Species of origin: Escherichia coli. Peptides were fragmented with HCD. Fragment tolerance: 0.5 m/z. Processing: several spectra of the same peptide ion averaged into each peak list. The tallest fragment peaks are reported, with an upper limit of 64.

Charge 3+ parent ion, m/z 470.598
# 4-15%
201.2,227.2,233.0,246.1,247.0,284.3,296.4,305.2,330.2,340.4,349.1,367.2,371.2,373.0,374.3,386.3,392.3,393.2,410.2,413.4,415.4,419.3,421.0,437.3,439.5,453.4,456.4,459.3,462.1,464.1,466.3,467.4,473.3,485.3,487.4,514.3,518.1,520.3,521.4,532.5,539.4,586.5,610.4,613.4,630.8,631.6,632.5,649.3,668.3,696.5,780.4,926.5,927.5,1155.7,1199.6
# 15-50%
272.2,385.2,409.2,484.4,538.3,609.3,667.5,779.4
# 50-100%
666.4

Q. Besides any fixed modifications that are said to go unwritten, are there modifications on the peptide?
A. No modification to report.

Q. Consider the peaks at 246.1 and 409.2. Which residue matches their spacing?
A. The peaks are 163.1 apart, matching tyrosine (Y) with residue mass 163.1.

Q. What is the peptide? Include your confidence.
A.
1. TAVLVFLGAEYAR | 99%

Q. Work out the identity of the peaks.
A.
- y6, 666.4
- y3, 409.2
- y6 iso1, 667.5
- y4, 538.3
- b4, 385.2
- b3, 272.2
- y5, 609.3
- y7, 779.4
- b5, 484.4
- y8, 926.5
- b4-H2O, 367.2
- a5, 456.4
- y7 iso1, 780.4
- b6-H2O, 613.4
- y2, 246.1
- b5-H2O, 466.3
- y5 iso1, 610.4
- y5^2+, 305.2
- y3 iso1, 410.2
- b5 iso1, 485.3
- y4-H2O, 520.3
- y6-NH3, 649.3
- b4 iso1, 386.3
- y4 iso1, 539.4
- y8 iso1, 927.5

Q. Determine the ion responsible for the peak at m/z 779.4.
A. You are looking at y7 at m/z 779.4, which corresponds to the last 7 residues (LGAEYAR), charge 1+.

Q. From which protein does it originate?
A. Uronate isomerase (uxaC, P0A8G3), residues 277 to 289.